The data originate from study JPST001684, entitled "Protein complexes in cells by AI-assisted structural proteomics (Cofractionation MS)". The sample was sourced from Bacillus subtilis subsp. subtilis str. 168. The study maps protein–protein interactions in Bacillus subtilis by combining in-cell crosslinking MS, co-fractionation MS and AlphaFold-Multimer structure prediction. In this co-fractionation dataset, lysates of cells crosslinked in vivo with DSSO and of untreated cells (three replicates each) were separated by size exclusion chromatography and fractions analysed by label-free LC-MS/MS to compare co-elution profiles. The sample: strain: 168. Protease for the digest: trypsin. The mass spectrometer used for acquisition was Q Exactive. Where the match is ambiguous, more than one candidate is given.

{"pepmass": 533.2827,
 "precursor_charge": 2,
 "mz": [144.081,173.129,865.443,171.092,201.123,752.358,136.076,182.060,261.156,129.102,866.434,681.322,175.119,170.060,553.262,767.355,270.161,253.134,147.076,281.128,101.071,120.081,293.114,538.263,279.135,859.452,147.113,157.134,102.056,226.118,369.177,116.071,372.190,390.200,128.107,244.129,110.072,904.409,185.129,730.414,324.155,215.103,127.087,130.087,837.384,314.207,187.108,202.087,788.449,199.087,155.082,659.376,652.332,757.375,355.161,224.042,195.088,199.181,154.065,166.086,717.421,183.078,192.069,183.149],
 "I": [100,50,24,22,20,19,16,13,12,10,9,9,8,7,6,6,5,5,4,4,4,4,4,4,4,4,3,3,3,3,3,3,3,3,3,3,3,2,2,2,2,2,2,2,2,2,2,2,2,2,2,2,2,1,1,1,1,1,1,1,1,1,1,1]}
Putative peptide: TVIAE[Methyl]SFER
Assignment confidence: probable, 85%
Modified residues: methylation on E5
Monoisotopic mass: 1064.5502 Da
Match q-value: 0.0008
Order taken from the database: T1-V2, S6-E8
Identified fragments: y1+ at 175.119; y4+ at 538.263; y5+ at 681.322; y6+ at 752.358; y7+ at 865.443; b2+ at 201.123; b3+ at 314.207; a2+ at 173.129; E immonium at 102.056; F immonium at 120.081